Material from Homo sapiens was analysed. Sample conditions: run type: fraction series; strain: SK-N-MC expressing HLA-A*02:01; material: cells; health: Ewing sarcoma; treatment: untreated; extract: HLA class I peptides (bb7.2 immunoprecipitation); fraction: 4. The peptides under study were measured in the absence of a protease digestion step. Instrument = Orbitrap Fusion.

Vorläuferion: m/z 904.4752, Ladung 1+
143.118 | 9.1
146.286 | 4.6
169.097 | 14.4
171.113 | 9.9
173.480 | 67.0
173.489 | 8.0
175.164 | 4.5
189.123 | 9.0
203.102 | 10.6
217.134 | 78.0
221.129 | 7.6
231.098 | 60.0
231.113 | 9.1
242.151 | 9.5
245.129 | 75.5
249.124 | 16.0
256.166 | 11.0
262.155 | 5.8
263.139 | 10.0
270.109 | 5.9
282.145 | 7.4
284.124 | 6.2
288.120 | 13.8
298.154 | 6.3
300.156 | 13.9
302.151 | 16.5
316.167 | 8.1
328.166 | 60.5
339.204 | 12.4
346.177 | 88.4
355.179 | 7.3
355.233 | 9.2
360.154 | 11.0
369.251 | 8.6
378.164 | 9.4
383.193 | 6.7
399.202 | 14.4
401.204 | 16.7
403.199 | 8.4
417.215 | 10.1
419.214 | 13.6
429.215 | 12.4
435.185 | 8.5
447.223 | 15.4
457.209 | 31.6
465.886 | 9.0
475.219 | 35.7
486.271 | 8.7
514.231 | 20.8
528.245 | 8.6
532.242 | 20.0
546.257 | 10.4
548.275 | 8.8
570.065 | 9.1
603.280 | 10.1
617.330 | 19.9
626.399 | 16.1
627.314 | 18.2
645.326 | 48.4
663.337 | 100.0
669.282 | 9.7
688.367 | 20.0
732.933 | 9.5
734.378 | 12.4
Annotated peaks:
- y2 +GI, 189.12
- y4 +TE, 419.21
- y6 +PF, 663.34
- y7 +A, 734.38
- b2 +GL, 171.11
- b3 +A, 242.15
- b4 +P, 339.20
- b5 +F, 486.27
- y3-H2O, 300.16
- y4-H2O, 401.20
- y5-H2O, 548.28
- y6-H2O, 645.33
- a2, 143.12
- int(TEG-H2O), 270.11
- int(TEG), 288.12
- int(APF), 316.17
- int(PFT-H2O), 328.17
- int(PFT), 346.18
- int(FTE-H2O), 360.15
- int(FTE), 378.16
- int(APFT), 417.22
- int(FTEG), 435.19
- int(PFTE), 475.22
- int(PFTEG), 532.24
Top candidate: GLAPFTEGI
Match confidence: confident
Close rivals: none in contention
Modified residues: none | Chemical formula: C42H65N9O13 | Calculated monoisotopic mass: 903.4702 Da | Matched intensity: 44% | Bonds covered: 5 of 8 | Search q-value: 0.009 | Source protein: Apolipoprotein L2 (APOL2, Q9BQE5) | Location: 136-144 | Protein's organism: Homo sapiens | Neutral mass: 903.468 Da